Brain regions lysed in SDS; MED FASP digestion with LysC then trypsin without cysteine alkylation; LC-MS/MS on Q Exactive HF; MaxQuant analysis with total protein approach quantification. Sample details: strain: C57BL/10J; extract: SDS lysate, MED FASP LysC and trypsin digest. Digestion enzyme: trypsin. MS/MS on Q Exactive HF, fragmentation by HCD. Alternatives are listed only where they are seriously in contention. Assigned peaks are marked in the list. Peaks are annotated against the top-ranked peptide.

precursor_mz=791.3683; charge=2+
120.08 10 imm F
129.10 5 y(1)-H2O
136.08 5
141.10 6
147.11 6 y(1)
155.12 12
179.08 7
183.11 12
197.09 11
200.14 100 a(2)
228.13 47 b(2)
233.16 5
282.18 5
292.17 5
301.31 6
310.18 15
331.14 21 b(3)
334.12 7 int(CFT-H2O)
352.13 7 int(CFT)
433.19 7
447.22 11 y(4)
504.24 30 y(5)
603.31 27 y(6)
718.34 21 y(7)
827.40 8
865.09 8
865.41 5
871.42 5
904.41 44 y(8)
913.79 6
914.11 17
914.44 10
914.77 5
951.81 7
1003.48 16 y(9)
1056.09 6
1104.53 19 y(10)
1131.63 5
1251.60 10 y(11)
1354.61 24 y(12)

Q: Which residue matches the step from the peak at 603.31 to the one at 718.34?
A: The distance between the peaks is 115.03, which fits the residue mass of aspartate (D), 115.03.

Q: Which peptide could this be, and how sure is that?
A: NICFTVWDVGGQDK
Assignment confidence: 0.99

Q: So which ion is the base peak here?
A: Peak at m/z 200.14, assigned a(2): the first 2 residues (NI), charge 1+, minus CO.

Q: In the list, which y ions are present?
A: y1, y4, y5, y6, y7, y8, y9, y10, y11 and y12.

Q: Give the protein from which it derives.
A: ADP-ribosylation factor 4 (Arf4, P61750), residues 60 to 73; number of other genes with the same peptide: 1.

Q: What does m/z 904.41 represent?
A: The ion y(8) gives the peak at m/z 904.41; it corresponds to the last 8 residues (WDVGGQDK), charge 1+.